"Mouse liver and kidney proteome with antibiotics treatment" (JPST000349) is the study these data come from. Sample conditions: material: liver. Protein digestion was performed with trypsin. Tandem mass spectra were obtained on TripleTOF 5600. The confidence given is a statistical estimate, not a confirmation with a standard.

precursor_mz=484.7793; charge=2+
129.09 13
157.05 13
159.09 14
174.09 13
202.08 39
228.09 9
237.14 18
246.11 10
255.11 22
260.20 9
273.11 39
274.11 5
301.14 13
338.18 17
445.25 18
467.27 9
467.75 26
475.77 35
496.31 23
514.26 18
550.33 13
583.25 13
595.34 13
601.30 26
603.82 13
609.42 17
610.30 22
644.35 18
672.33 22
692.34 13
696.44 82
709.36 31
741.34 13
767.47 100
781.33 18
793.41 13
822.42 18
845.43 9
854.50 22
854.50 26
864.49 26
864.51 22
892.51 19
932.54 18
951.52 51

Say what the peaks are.
767.47 = y7; 696.44 = y6; 202.08 = b2; 273.11 = b3; 475.77 = prec-H2O^2; 709.36 = b7; 854.50 = y8; 255.11 = b3-H2O; 610.30 = b6; 338.18 = internal-SLH; 609.42 = y5; 692.34 = b7-NH3; 174.09 = a2; 246.11 = internal-SAS

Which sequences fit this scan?
NSASLHVLK, 99%

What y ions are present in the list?
y5, y6, y7 and y8.

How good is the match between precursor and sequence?
Theoretical m/z 484.7798; mass error -1.1 ppm.

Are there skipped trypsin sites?
No site was missed.

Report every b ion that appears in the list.
b2, b3, b6 and b7.